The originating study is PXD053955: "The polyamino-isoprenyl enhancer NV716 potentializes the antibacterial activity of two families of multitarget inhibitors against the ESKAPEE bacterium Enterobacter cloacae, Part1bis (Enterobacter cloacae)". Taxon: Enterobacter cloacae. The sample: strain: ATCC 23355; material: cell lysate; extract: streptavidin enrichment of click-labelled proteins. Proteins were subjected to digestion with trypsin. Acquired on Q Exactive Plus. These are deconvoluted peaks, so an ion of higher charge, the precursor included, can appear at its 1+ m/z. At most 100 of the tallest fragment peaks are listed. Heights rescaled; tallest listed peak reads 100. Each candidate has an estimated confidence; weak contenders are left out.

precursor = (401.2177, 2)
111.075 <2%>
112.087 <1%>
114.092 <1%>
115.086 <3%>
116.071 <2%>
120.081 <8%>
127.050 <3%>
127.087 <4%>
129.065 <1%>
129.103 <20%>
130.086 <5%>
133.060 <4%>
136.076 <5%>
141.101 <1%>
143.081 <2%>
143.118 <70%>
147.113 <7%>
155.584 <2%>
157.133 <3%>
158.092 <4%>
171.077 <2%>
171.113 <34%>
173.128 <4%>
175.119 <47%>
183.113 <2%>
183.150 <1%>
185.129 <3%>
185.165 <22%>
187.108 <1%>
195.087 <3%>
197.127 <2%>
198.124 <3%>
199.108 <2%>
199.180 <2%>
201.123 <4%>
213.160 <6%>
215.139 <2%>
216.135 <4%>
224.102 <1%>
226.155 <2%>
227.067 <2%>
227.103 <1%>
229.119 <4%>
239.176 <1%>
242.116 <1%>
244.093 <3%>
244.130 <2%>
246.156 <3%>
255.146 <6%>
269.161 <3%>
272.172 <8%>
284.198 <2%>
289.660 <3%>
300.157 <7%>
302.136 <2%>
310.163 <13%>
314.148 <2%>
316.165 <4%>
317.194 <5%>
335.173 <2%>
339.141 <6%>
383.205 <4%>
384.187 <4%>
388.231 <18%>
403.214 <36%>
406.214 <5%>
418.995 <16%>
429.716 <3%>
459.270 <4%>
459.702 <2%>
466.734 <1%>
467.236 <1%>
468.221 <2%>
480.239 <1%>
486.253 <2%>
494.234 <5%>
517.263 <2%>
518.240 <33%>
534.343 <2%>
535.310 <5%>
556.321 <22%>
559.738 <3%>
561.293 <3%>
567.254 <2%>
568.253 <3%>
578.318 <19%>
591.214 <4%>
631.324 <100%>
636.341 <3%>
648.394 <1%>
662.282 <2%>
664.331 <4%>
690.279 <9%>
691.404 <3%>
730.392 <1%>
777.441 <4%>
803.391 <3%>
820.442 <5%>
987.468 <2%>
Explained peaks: 175.12 y1 | 272.17 y2 | 403.21 y3 | 518.24 y4 | 631.32 y5 | 316.17 y5++ | 730.39 y6 | 171.11 b2 | 284.20 b3 | 158.09 y1-NH3 | 255.15 y2-NH3 | 143.12 a2 | 185.17 internal VL-CO | 201.12 internal LD-CO | 213.16 internal VL | 229.12 internal LD | 112.09 immonium R-NH3
Peptide candidates:
1) AVLDMPR (0.99)
Modifications: none; Elemental formula: C34H60N10O10S; Theoretical neutral mass: 800.4215 Da; Matched intensity: 54%; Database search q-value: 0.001; Organism: Enterobacter cloacae; Measured neutral mass: 800.421 Da